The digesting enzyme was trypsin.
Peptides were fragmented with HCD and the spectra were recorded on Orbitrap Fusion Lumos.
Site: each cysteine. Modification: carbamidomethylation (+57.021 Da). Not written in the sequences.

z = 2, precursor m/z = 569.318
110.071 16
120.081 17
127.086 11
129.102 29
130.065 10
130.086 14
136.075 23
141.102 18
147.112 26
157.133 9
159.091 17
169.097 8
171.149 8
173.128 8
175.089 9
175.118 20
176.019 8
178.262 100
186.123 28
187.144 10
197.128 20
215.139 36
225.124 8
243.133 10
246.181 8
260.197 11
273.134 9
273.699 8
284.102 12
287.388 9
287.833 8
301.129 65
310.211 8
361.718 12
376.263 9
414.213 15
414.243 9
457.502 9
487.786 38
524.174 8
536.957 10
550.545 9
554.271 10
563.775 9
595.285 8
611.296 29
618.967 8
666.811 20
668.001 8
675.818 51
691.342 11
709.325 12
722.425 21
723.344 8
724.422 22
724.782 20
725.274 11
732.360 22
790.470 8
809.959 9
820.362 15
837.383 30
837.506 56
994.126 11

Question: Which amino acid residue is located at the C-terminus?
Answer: K (lysine).

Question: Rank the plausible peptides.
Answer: YHLYSTILK
How sure: very strong

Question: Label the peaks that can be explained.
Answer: H immonium (110.071), y1-H2O (129.102), y1-NH3 (130.086), Y immonium (136.075), y1 (147.112), y2 (260.197), a2 (273.134), b2 (301.129), b3 (414.213), y8(2+) (487.786), y6 (724.422), y7 (837.506)

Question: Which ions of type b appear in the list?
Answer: b2 and b3.

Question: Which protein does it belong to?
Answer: Dipeptidyl peptidase like 10 (DPP10, A0A2I3N9R2, Papio anubis), residues 771 to 779.